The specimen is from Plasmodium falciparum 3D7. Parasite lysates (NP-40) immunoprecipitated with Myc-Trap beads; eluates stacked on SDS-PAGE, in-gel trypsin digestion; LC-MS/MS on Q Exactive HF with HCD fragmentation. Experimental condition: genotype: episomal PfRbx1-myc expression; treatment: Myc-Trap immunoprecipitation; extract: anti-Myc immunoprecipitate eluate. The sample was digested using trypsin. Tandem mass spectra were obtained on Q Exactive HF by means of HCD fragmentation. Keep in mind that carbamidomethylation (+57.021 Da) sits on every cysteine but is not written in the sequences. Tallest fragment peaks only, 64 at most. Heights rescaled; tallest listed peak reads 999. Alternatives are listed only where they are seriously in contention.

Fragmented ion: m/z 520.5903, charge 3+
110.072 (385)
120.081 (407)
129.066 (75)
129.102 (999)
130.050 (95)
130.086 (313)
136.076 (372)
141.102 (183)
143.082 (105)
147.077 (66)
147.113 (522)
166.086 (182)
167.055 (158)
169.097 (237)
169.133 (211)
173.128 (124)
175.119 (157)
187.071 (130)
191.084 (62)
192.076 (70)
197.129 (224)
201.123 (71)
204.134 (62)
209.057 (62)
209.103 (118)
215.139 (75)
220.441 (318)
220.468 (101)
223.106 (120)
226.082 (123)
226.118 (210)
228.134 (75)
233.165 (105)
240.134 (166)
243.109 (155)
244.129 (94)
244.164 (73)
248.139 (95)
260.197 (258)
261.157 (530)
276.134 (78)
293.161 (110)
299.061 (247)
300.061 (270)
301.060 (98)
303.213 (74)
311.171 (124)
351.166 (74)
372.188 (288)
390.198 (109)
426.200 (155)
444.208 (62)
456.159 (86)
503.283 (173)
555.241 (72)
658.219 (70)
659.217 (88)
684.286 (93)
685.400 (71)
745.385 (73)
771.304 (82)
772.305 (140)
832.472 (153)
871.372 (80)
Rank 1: EKADEELNQIENK
Probability: 99%
Not ruled out: nothing close
Modified residues: none
Formula: C64H106N18O27
Error: +1.0 ppm
Intensity explained: 35%
Protein's organism: Plasmodium falciparum
Measured neutral mass: 1558.749 Da
Peak identities: 147.113: y1, 261.157: y2, 390.198: y3, 503.283: y4, 745.385: y6, 444.208: b4, 129.102: y1-H2O, 130.086: y1-NH3, 244.129: y2-NH3, 372.188: y3-H2O, 240.134: b2-H2O, 311.171: b3-H2O, 426.200: b4-H2O, 555.241: b5-H2O, 684.286: b6-H2O